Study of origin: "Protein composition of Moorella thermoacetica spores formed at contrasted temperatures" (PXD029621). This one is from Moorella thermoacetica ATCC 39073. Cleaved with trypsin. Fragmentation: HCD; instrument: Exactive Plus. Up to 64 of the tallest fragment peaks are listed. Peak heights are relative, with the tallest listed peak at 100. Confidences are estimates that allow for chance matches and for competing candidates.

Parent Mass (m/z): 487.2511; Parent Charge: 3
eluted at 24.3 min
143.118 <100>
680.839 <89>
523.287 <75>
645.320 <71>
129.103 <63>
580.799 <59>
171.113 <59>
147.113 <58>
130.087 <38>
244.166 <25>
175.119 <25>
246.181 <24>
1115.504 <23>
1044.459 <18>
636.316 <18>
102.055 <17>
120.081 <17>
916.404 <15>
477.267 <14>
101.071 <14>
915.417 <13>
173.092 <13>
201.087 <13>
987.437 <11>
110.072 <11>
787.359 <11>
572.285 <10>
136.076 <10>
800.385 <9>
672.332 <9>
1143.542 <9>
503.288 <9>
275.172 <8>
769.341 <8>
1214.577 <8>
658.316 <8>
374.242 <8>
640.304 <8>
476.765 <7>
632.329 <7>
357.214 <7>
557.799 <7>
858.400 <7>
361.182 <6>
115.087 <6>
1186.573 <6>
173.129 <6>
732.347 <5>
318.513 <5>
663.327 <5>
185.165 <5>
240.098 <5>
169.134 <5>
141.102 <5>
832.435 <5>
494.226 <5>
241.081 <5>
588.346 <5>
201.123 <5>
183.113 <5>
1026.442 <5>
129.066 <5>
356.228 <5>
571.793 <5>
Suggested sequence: VAEDGRTVEEQVK - 0.99
Chemical formula: C60H102N18O24; Precursor error: +0.0 ppm; Share of listed intensity explained: 70%; Protein: 2-hydroxyglutaryl-CoA dehydratase, D-component (Moth_1418, Q2RIK8); Location: 331-343; Protein's organism: Moorella thermoacetica; Observed mass: 1458.731 Da; Order not fixed by the main ion series: G5-R6, T7-V8
Fragment assignments:
* 143.118 = a2
* 680.839 = y12++
* 523.287 = y9++
* 645.320 = y11++
* 129.103 = y1-H2O
* 580.799 = y10++
* 171.113 = b2
* 147.113 = y1
* 130.087 = y1-NH3
* 246.181 = y2
* 636.316 = y11-H2O++
* 102.055 = immonium E
* 101.071 = immonium Q
* 173.092 = internal AE-CO
* 201.087 = internal AE
* 572.285 = y10-NH3++
* 672.332 = y12-NH3++
* 503.288 = y4
* 1214.577 = b11
* 374.242 = y3
* 632.329 = y5
* 357.214 = y3-NH3
* 1186.573 = a11
* 173.129 = internal TV-CO
* 832.435 = y7
* 201.123 = internal TV
* 183.113 = internal TV-H2O
* 356.228 = y3-H2O
* 571.793 = y10-H2O++